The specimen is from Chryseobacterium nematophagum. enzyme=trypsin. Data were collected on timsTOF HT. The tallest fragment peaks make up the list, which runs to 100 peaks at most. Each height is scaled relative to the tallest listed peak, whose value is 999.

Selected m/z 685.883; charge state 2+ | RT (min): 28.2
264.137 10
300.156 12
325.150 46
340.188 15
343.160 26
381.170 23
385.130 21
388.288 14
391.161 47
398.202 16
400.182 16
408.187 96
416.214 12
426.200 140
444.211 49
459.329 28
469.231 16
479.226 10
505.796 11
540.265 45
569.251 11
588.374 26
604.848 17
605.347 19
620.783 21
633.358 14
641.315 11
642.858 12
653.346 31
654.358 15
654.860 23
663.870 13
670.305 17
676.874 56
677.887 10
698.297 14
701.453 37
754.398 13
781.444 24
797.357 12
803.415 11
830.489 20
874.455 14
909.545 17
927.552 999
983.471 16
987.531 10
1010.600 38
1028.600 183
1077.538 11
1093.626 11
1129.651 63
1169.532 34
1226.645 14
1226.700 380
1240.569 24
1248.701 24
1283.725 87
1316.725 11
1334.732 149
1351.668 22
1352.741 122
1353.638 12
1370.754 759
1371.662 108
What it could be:
1) SGPTTPEIEALKK | 0.99
Mods: none | Bonds covered: 10 of 12 | From protein: Tetratricopeptide repeat protein (D1632_17585, A0A3M7L824) | Residues: 407-419 | Measured neutral mass: 1369.751 Da
Ion assignments:
388.288	y3
459.329	y4
588.374	y5
701.453	y6
830.489	y7
927.552	y8
1028.600	y9
1129.651	y10
1226.700	y11
1283.725	y12
343.160	b4
444.211	b5
670.305	b7
983.471	b10
909.545	y8-H2O
1010.600	y9-H2O
505.796	y9-H2O^2
604.848	y11-H2O^2
605.347	y11-NH3^2
633.358	y12-H2O^2
325.150	b4-H2O
426.200	b5-H2O
416.214	a5
676.874	parent-H2O^2
1370.754	parent
300.156	int. PTT
340.188	int. PEI
469.231	int. PEIE
540.265	int. PEIEA